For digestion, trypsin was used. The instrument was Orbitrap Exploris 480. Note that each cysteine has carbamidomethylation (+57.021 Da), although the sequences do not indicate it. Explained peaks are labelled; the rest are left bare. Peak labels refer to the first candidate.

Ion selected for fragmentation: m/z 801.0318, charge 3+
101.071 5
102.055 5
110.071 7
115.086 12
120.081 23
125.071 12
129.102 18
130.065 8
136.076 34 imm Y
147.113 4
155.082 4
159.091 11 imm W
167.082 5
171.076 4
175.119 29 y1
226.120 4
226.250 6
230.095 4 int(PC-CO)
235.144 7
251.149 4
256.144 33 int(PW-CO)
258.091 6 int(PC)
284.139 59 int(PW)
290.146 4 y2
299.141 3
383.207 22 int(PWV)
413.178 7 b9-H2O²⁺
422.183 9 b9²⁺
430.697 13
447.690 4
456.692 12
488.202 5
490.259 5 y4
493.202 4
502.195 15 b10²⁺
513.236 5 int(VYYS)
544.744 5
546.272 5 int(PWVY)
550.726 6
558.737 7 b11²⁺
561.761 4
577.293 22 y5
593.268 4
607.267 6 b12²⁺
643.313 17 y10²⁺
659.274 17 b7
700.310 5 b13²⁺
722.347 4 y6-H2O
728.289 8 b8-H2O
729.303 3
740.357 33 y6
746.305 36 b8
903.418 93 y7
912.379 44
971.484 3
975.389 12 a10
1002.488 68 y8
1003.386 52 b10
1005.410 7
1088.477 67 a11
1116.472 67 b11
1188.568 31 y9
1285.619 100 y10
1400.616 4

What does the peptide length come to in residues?
21 residues.

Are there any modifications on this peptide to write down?
No, there is none to report.

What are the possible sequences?
SGAGRDDSPCIPWVYYSTVDR (99%)

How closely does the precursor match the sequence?
Error -2.9 ppm vs. calculated m/z 801.0341.